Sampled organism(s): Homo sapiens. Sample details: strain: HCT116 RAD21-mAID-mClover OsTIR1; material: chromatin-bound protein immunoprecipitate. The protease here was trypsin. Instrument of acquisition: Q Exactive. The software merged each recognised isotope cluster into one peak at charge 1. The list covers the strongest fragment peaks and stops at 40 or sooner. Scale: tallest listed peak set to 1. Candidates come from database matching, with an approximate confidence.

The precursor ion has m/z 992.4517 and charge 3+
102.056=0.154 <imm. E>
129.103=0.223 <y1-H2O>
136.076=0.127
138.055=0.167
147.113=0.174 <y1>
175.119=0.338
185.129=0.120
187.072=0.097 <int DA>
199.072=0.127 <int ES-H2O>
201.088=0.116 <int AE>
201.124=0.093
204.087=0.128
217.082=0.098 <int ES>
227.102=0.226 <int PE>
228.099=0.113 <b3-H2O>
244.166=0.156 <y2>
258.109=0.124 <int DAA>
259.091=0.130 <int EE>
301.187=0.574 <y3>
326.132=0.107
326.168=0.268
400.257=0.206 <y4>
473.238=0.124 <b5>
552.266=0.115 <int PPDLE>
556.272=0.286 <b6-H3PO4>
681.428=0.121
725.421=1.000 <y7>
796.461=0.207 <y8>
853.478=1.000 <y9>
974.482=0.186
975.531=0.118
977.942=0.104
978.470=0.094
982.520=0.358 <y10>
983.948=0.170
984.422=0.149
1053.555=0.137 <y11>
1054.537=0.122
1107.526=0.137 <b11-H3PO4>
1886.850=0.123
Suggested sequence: TGSVQT(ph)PPDLESSEEVDAAEGAPEVVGPK [more likely than not, 65%] or TGSVQTPPDLESS(ph)EEVDAAEGAPEVVGPK [less likely, 10%] or TGSVQTPPDLES(ph)SEEVDAAEGAPEVVGPK [less likely, 5%] or another sequence or form [less likely, 20%]
Same sequence; the site is what is uncertain.
Precursor neutral mass: 2974.333 Da